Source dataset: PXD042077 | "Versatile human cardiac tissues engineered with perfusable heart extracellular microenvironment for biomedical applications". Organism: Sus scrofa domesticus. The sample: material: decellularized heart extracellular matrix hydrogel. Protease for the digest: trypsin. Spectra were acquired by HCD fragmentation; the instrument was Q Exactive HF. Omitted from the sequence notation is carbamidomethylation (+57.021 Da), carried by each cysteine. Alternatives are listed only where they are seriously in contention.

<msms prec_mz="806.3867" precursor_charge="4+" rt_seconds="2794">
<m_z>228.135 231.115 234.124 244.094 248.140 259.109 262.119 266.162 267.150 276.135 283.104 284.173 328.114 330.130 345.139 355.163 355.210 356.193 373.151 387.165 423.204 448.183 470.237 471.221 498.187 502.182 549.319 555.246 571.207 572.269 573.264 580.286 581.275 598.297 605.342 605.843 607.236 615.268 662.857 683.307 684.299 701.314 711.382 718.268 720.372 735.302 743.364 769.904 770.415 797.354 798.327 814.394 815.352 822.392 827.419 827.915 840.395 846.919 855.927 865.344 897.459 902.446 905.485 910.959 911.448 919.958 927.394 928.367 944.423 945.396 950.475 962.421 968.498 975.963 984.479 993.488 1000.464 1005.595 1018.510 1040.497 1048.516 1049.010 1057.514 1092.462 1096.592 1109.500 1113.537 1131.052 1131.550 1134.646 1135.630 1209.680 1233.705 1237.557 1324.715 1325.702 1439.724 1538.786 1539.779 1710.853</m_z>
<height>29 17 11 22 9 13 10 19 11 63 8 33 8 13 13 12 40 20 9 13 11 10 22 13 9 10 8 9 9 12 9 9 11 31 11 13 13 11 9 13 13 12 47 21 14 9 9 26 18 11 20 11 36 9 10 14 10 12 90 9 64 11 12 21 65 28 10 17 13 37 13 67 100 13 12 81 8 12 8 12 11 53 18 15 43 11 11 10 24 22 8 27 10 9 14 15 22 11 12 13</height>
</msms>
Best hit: NLQDTENFFQFQGDVDDLKAWLQDAHK, very strong, 99%
Chemical formula: C144H208N38O47; Calculated monoisotopic mass: 3221.5054 Da; Mass error: +3.8 ppm; Bond coverage: 24 of 26; Order not fixed by the main ion series: N1-L2, H26-K27
Annotation: 228.135 b2, 234.124 internal NF-CO, 244.094 internal QD, 248.140 internal FQ-CO, 262.119 internal NF, 266.162 y2-H2O, 267.150 y2-NH3, 276.135 internal FQ, 284.173 y2, 330.130 internal DVD, 345.139 internal QDT, 355.210 y3, 356.193 b3, 423.204 internal FFQ, 448.183 internal FQGD, 470.237 y4, 471.221 b4, 555.246 b5-NH3, 572.269 b5, 580.286 y5-H2O, 581.275 y5-NH3, 598.297 y5, 605.342 y10²⁺, 605.843 y10²⁺ iso1, 662.857 y11²⁺, 683.307 b6-H2O, 701.314 b6, 711.382 y6, 720.372 y12²⁺, 769.904 y13²⁺, 797.354 b7-H2O, 798.327 b7-NH3, 815.352 b7, 827.419 y14²⁺, 827.915 y14²⁺ iso1, 846.919 y15-H2O²⁺, 855.927 y15²⁺, 897.459 y7, 910.959 y16-H2O²⁺, 911.448 y16-NH3²⁺, 919.958 y16²⁺, 944.423 b8-H2O, 945.396 b8-NH3, 950.475 y8-H2O, 962.421 b8, 968.498 y8, 984.479 y17-H2O²⁺, 993.488 y17²⁺, 1048.516 y18-H2O²⁺, 1049.010 y18-NH3²⁺, 1057.514 y18²⁺, 1092.462 b9-NH3, 1096.592 y9, 1109.500 b9, 1131.052 y19²⁺, 1131.550 y19²⁺ iso1, 1209.680 y10, 1237.557 b10, 1324.715 y11, 1439.724 y12, 1538.786 y13, 1539.779 y13 iso1, 1710.853 y15